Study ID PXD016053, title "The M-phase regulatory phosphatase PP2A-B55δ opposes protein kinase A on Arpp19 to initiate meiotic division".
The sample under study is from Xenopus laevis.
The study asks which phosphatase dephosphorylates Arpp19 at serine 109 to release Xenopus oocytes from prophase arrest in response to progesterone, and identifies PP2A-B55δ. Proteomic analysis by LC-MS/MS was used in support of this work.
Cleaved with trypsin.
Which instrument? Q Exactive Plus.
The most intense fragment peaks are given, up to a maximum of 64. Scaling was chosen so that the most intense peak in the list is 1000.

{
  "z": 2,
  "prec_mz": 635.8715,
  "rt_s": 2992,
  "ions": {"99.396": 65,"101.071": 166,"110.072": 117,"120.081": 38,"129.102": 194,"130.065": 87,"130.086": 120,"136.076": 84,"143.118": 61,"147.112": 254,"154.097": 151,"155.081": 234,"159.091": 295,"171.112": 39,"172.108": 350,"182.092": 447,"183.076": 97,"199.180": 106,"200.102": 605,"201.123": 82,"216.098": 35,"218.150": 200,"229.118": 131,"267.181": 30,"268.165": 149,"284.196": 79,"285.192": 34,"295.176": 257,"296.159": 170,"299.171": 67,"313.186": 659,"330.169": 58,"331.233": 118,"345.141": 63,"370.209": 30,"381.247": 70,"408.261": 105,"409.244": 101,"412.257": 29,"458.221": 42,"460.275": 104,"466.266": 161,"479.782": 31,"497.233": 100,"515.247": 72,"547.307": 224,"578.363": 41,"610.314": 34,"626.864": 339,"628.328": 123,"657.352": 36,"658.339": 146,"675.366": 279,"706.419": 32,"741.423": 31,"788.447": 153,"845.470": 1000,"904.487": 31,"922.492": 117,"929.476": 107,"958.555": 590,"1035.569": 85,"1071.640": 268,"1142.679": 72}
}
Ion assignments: y1 147.11, y2 218.15, y3 331.23, y4 460.28, y5 547.31, y6 675.37, y7 788.45, y8 845.47, y9 958.56, y9++ 479.78, y10 1071.64, y11 1142.68, b2 200.10, b3 313.19, y1-H2O 129.10, y1-NH3 130.09, y2-NH3 201.12, y6-H2O 657.35, y6-NH3 658.34, b2-H2O 182.09, b2-NH3 183.08, b3-H2O 295.18, b3-NH3 296.16, b4-H2O 408.26, b4-NH3 409.24, b5-NH3 466.27, b6-H2O 578.36, b7-H2O 706.42, b9-H2O 922.49, a1 101.07, a2 172.11, a3 285.19, precursor-H2O++ 626.86, internal LG-CO 143.12, internal LG 171.11, internal QS 216.10, internal ILG 284.20, internal GIQ 299.17, internal QSE 345.14, internal LGIQ 412.26, internal IQSE 458.22
Hits:
  QAILGIQSEIAK - 99%
Precursor mass error: -0.6 ppm; Bond coverage: 11 of 11; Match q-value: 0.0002; Measured neutral mass: 1269.728 Da; Order taken from the database: none